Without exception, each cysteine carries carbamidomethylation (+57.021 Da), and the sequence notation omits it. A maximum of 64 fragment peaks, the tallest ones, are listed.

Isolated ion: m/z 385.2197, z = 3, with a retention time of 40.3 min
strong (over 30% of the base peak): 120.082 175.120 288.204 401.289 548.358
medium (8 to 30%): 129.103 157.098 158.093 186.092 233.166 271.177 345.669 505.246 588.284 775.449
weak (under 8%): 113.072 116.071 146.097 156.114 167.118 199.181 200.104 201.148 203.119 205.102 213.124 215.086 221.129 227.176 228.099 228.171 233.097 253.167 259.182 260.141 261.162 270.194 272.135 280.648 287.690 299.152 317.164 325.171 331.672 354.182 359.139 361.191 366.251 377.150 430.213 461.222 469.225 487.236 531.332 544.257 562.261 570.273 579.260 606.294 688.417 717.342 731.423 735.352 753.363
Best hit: KTMSGTFLLR (99%)
Modified residues: none; Calculated mass: 1152.6325 Da; Explained intensity: 76%; Bond coverage: 6 of 9; Protein match: Signal transducer and activator of transcription 2 (STAT2, P52630); Location: 592-601; Protein's organism: Homo sapiens; Measured neutral mass: 1152.637 Da
Peaks accounted for: y(3) at 401.289; y(2) at 288.204; y(1) at 175.120; imm. F at 120.082; y(4) at 548.358; y(7)-H2O at 775.449; y(2)-NH3 at 271.177; b(6)-H2O at 588.284; internal FL-CO at 233.166; y(1)-NH3 at 158.093; b(5) at 505.246; internal TM-CO at 205.102; internal LL-CO at 199.181; b(7)-H2O at 735.352; b(5)-H2O at 487.236; b(6) at 606.294; internal FL at 261.162; y(6)-H2O at 688.417; internal LL at 227.176; internal TM at 233.097; b(4)-H2O at 430.213; internal TMSG at 377.150; b(7) at 753.363; y(4)-NH3 at 531.332; y(3) 2+ at 201.148; b(2)-NH3 at 213.124; y(2)-H2O at 270.194; internal TM-H2O at 215.086; b(3) at 361.191

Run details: The sample derives from Homo sapiens. Enzyme: trypsin. The experiment used HCD for fragmentation.